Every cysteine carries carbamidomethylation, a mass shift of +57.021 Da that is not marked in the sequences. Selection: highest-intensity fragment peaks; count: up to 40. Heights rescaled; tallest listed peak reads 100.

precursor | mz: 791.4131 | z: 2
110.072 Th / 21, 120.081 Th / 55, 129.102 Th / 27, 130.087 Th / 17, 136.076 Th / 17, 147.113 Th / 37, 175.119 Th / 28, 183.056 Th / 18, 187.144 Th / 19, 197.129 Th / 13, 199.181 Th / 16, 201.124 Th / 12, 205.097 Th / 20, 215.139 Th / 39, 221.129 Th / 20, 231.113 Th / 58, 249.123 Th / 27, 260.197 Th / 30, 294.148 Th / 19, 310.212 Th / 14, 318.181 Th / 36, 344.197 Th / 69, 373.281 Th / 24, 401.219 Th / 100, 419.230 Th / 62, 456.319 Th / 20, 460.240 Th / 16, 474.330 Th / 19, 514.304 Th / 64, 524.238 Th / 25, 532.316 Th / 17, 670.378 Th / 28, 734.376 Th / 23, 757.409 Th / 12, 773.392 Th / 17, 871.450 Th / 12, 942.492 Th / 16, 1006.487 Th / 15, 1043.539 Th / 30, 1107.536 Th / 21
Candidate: FTLLTANSPITEM[Oxidation]K
Match probability: 99%
Modified residues: oxidation on M13
Molecular formula: C70H116N16O23S
Calculated monoisotopic mass: 1580.8120 Da
Bond coverage: 7 of 13
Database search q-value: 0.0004
Order not fixed by the main ion series: F1-T2, A6-S8, P9-I10, T11-E12
Labelled peaks:
110.072 Th / 21 "?", 120.081 Th / 55 "immonium F", 129.102 Th / 27 "y1-H2O", 130.087 Th / 17 "y1-NH3", 136.076 Th / 17 "?", 147.113 Th / 37 "y1", 175.119 Th / 28 "?", 183.056 Th / 18 "?", 187.144 Th / 19 "?", 197.129 Th / 13 "?", 199.181 Th / 16 "?", 201.124 Th / 12 "?", 205.097 Th / 20 "?", 215.139 Th / 39 "?", 221.129 Th / 20 "a2", 231.113 Th / 58 "b2-H2O", 249.123 Th / 27 "b2", 260.197 Th / 30 "?", 294.148 Th / 19 "y2", 310.212 Th / 14 "?", 318.181 Th / 36 "?", 344.197 Th / 69 "b3-H2O", 373.281 Th / 24 "?", 401.219 Th / 100 "?", 419.230 Th / 62 "?", 456.319 Th / 20 "?", 460.240 Th / 16 "y4-CH4SO", 474.330 Th / 19 "?", 514.304 Th / 64 "?", 524.238 Th / 25 "y4", 532.316 Th / 17 "?", 670.378 Th / 28 "y6-CH4SO", 734.376 Th / 23 "y6", 757.409 Th / 12 "y7-CH4SO", 773.392 Th / 17 "?", 871.450 Th / 12 "y8-CH4SO", 942.492 Th / 16 "y9-CH4SO", 1006.487 Th / 15 "y9", 1043.539 Th / 30 "y10-CH4SO", 1107.536 Th / 21 "y10"

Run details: The study covers Spodoptera frugiperda and Trichoplusia ni. The sample: strain: Sf21; material: cells; extract: tryptic peptides, high pH reversed-phase prefractionated; method: MaxQuant Andromeda peak list, HCD FTMS. The peptides come from proteins digested with trypsin. The peak lists were processed by MaxQuant, which moves fragments of known charge to their 1+ m/z.